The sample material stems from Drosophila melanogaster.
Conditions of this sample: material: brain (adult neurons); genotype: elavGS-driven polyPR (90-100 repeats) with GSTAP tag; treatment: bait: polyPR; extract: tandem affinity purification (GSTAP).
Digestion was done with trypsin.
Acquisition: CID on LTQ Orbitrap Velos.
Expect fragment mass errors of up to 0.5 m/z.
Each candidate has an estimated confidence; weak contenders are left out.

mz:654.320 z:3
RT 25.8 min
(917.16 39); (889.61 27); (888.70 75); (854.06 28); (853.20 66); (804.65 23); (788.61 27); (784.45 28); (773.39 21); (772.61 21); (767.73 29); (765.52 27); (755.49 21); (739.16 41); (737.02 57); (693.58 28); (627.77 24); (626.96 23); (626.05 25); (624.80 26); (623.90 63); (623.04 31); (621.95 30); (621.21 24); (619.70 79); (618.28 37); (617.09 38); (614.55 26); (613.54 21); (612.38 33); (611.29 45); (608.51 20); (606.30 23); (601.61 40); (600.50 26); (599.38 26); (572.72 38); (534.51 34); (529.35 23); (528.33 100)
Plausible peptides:
  (cam)-KAEVTESC(cam)EDNLPQKR (prob. 0.25)
  KAE(cam)VTESC(cam)EDNLPQKR (prob. 0.20)
  KAEVTE(cam)SC(cam)EDNLPQKR (prob. 0.10)
  K(cam)AEVTESC(cam)EDNLPQKR (prob. 0.10)
  other (prob. 0.35)
Too few site-determining ions to place the modification firmly.
Neutral mass: 1959.938 Da
Fragment annotation (best match):
(917.16 39) n/a; (889.61 27) n/a; (888.70 75) y15++; (854.06 28) n/a; (853.20 66) y14++; (804.65 23) n/a; (788.61 27) y13++; (784.45 28) b7-H2O+; (773.39 21) n/a; (772.61 21) n/a; (767.73 29) n/a; (765.52 27) n/a; (755.49 21) y6+; (739.16 41) y12++; (737.02 57) n/a; (693.58 28) n/a; (627.77 24) n/a; (626.96 23) n/a; (626.05 25) n/a; (624.80 26) n/a; (623.90 63) y10++; (623.04 31) n/a; (621.95 30) n/a; (621.21 24) n/a; (619.70 79) n/a; (618.28 37) n/a; (617.09 38) n/a; (614.55 26) n/a; (613.54 21) n/a; (612.38 33) n/a; (611.29 45) n/a; (608.51 20) n/a; (606.30 23) n/a; (601.61 40) n/a; (600.50 26) n/a; (599.38 26) n/a; (572.72 38) n/a; (534.51 34) n/a; (529.35 23) y4+ 13C; (528.33 100) y4+